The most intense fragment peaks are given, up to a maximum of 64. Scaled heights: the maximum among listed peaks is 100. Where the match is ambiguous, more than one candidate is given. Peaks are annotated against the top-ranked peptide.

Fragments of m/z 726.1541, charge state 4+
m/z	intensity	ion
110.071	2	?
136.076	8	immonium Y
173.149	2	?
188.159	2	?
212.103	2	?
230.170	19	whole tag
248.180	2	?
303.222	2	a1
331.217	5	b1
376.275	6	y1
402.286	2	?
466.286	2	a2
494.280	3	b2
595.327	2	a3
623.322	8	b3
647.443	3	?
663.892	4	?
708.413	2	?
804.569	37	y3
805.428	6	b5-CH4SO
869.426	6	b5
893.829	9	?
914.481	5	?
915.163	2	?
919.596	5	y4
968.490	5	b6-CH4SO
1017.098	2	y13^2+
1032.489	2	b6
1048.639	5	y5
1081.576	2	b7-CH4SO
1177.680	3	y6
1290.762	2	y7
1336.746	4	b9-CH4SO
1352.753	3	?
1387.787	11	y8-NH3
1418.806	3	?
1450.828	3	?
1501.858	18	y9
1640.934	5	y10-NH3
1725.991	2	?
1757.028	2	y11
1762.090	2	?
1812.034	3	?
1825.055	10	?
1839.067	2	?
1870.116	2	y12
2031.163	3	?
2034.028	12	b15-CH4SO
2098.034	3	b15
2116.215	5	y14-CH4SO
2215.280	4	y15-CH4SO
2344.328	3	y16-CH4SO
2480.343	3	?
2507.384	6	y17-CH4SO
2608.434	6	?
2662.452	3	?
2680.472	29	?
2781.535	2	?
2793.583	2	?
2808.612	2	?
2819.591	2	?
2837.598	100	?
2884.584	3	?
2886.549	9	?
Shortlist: {"[TMT6plex]-TYEVM[Oxidation]YIVRPNIEEDAK[TMT6plex]K[TMT6plex]": "99%"}
Elemental formula: C122[13C]12H216N27[15N]3O38S | Protein match: Small ribosomal subunit protein bS6 (rpsF, P66595) | Neutral mass: 2900.587 Da | Order not shown by the fragments: V4-M5, V8-R9, P10-N11, A16-K17

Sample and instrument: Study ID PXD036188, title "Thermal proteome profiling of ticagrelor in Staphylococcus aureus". The sample was taken from Staphylococcus aureus. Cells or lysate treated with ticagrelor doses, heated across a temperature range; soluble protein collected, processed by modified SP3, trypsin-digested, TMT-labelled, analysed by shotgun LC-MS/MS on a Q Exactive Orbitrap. Sample conditions: tmt mix: ticagrelor doses and temperatures (2D thermal proteome profiling). Enzymatic digestion was performed using trypsin. Recorded on Q Exactive.